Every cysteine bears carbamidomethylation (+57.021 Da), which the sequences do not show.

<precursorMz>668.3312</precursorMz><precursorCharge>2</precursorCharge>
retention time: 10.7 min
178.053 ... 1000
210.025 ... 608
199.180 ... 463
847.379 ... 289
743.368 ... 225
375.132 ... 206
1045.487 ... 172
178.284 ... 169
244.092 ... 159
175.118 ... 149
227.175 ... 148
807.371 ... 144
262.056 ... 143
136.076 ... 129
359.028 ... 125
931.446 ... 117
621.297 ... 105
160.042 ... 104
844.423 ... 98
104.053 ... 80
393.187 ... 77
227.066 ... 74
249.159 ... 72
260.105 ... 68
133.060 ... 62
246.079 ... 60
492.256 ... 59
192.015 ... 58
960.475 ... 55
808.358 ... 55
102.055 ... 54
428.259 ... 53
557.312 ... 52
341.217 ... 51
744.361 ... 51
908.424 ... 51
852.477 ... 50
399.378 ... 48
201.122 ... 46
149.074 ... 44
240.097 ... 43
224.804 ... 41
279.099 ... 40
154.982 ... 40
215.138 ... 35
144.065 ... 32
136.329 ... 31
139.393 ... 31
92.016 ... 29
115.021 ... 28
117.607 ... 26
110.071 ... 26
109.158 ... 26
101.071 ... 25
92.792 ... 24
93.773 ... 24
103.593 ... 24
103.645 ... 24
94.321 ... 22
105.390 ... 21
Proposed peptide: LINSTGEEVAM[+15.9949]R
Conf.: near certain, 99%
Theoretical neutral mass: 1334.6500 Da
Precursor error: -1.6 ppm
From protein: Prelamin-A/C (LMNA, P02545)
Residues whose order the peaks leave open: G6-E7, A10-M11
Assigned peaks: 102.06 Imm-E, 104.05 Imm-M, 175.12 y1, 199.18 a2, 227.18 b2, 341.22 b3, 393.19 y3, 428.26 y4-64, 492.26 y4, 621.30 y5, 743.37 y7-64, 807.37 y7, 908.42 y8, 931.45 y9-64, 1045.49 y10-64

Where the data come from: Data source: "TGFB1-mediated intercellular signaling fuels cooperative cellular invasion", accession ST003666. Taxonomy: Homo sapiens. Experimental condition: material: conditioned medium; strain: leader subpopulation. Proteins were subjected to digestion with trypsin. Spectra from Thermo Orbitrap Fusion Lumos Tribrid, fragmentation method HCD.